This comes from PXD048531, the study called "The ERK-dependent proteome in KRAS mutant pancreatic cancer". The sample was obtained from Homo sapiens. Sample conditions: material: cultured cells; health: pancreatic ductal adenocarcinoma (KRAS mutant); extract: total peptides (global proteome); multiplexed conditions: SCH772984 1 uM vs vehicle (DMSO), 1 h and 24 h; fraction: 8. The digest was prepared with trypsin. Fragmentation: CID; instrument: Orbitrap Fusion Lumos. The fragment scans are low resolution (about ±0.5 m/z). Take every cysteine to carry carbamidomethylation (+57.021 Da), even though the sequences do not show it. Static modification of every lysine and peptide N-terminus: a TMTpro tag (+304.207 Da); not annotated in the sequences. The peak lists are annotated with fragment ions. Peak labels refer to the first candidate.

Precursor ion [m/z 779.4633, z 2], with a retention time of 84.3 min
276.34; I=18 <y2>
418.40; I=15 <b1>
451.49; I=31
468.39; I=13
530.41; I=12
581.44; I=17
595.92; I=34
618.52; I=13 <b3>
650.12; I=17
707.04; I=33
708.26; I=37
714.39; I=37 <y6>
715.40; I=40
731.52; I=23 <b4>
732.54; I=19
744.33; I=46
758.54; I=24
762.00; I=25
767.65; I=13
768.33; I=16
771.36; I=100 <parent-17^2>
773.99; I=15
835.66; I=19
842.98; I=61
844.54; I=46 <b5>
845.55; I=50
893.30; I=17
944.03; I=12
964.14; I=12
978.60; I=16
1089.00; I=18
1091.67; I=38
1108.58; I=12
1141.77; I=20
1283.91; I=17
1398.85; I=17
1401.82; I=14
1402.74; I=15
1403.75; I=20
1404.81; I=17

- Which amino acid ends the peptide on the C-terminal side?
  It is arginine (R).

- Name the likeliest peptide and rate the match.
  LTVLIPPEDTR 98%

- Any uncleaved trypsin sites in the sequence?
  Missed sites: 0.

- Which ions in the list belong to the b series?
  b1, b3, b4 and b5.

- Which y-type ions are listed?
  y2 and y6.